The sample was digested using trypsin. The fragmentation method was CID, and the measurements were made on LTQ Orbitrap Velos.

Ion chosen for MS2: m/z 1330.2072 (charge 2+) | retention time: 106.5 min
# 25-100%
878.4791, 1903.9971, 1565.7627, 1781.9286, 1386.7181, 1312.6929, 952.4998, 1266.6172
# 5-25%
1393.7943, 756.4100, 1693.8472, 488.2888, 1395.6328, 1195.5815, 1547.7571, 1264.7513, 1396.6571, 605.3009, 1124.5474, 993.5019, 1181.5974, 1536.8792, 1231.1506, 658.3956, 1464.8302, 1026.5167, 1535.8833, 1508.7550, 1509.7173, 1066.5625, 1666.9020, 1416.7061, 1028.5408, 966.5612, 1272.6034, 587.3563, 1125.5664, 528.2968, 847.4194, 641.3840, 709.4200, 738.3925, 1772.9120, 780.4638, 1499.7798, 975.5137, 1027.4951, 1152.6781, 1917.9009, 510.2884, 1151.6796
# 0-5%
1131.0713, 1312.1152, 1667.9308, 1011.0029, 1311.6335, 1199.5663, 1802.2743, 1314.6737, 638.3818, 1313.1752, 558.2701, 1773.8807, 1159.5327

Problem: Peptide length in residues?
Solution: A total of 25 residues.

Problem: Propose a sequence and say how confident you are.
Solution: VVVTEIDPIKGLEAAMDGYAVMPIK
How sure: 99%

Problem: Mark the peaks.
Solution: 878.4791 (y8); 1903.9971 (y18); 1565.7627 (y15); 1781.9286 (b17); 952.4998 (y18++); 1266.6172 (y12); 1393.7943 (b13); 756.4100 (b7); 1693.8472 (y16); 488.2888 (y4); 1195.5815 (y11); 1547.7571 (y15-H2O); 1264.7513 (b12); 1124.5474 (y10); 993.5019 (y9); 1181.5974 (y22++); 1536.8792 (b15 M+1); 1231.1506 (y23++); 658.3956 (y6); 1464.8302 (b14); 1535.8833 (b15); 1508.7550 (y14); 1066.5625 (y20++); 1666.9020 (b16); 966.5612 (b9); 587.3563 (y5); 528.2968 (b5); 847.4194 (y16++); 641.3840 (b6); 738.3925 (b7-H2O); 1152.6781 (b11 M+1); 510.2884 (b5-H2O); 1151.6796 (b11); 1131.0713 (y21++); 638.3818 (int(PIKGLE))

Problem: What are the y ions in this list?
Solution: y4, y5, y6, y8, y9, y10, y11, y12, y14, y15, y16, y18, y20, y21, y22 and y23.

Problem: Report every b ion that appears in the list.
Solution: b5, b6, b7, b9, b11, b12, b13, b14, b15, b16 and b17.